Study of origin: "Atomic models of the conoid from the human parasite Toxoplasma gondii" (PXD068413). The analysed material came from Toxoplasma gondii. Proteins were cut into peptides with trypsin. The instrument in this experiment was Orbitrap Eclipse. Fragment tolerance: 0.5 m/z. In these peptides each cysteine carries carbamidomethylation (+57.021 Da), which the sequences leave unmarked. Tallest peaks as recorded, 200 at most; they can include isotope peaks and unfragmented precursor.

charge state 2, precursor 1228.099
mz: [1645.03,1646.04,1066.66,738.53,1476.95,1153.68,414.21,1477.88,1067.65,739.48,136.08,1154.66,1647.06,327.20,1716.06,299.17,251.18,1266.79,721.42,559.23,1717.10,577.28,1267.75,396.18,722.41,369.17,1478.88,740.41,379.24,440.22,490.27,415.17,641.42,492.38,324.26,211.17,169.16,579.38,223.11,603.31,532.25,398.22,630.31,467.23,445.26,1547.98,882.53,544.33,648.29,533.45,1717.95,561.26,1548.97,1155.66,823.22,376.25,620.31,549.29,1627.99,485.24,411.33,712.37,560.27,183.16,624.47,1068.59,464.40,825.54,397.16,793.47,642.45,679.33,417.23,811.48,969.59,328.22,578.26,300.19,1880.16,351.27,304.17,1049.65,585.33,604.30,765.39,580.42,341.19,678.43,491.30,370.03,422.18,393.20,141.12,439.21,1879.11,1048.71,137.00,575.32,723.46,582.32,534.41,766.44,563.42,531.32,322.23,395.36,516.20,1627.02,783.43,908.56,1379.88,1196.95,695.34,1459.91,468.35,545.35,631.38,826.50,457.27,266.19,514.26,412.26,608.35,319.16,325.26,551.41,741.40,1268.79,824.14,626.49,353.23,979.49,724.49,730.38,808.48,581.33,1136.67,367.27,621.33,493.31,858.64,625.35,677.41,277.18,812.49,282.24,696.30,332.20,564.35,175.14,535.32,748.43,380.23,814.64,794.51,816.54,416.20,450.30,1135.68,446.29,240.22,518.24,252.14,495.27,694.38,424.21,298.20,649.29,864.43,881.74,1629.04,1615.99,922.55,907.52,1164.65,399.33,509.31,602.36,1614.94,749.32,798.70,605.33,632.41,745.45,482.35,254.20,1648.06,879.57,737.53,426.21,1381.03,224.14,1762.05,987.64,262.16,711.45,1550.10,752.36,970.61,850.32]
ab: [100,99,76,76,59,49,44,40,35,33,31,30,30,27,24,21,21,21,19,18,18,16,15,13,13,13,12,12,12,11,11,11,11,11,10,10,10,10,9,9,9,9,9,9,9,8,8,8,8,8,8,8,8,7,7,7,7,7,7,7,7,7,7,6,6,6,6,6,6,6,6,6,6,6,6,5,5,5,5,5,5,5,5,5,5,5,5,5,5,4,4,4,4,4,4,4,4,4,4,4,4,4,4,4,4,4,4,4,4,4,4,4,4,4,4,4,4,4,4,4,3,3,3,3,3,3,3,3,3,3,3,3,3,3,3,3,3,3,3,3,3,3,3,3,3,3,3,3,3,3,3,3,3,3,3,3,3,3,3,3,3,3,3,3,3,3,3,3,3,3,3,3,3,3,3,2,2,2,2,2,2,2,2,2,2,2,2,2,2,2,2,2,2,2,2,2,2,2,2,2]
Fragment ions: [(175.14, "y1 +R"), (376.25, "y4 +GGS"), (544.33, "y6 +PA"), (641.42, "y7 +P"), (738.53, "y8 +P"), (825.54, "y9 +S"), (882.53, "y10 +G"), (969.59, "y11 +S"), (1066.66, "y12 +P"), (1153.68, "y13 +S"), (1266.79, "y14 +L"), (1379.88, "y15 +L"), (1476.95, "y16 +P"), (1547.98, "y17 +A"), (1645.03, "y18 +P"), (1716.06, "y19 +A"), (1879.11, "y20 +Y"), (251.18, "b2 +SY"), (414.21, "b3 +Y"), (577.28, "b4 +Y"), (740.41, "b5 +Y"), (811.48, "b6 +A"), (908.56, "b7 +P"), (979.49, "b8 +A"), (624.47, "y7-NH3"), (721.42, "y8-NH3"), (808.48, "y9-NH3"), (1049.65, "y12-NH3"), (1135.68, "y13-H2O"), (1136.67, "y13-NH3"), (1459.91, "y16-NH3"), (1627.02, "y18-H2O"), (1627.99, "y18-NH3"), (396.18, "b3-H2O"), (559.23, "b4-H2O"), (793.47, "b6-H2O"), (223.11, "a2"), (783.43, "a6"), (136.08, "imm(Y)"), (415.17, "b3 iso1"), (545.35, "y6 iso1"), (560.27, "b4-H2O iso1"), (578.26, "b4 iso1"), (625.35, "y7-NH3 iso1"), (642.45, "y7 iso1"), (739.48, "y8 iso1"), (741.40, "b5 iso1"), (794.51, "b6-H2O iso1"), (812.49, "b6 iso1"), (826.50, "y9 iso1"), (970.61, "y11 iso1"), (1067.65, "y12 iso1"), (1154.66, "y13 iso1"), (1267.75, "y14 iso1"), (1381.03, "y15 iso1"), (1477.88, "y16 iso1"), (1548.97, "y17 iso1"), (1629.04, "y18-NH3 iso1"), (1646.04, "y18 iso1"), (1717.10, "y19 iso1"), (1880.16, "y20 iso1")]
Candidates, best first: {"SYYYYAPAPLLSPSGSPPPAGGSR": "99%"}
Share of listed intensity explained: 60%
Bond coverage: 19 of 23
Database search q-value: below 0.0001
Protein match: Uncharacterized protein (TGME49_230340, S8GB40)
Measured neutral mass: 2454.183 Da
Order not fixed by the main ion series: S1-Y2, P19-A20, G21-S23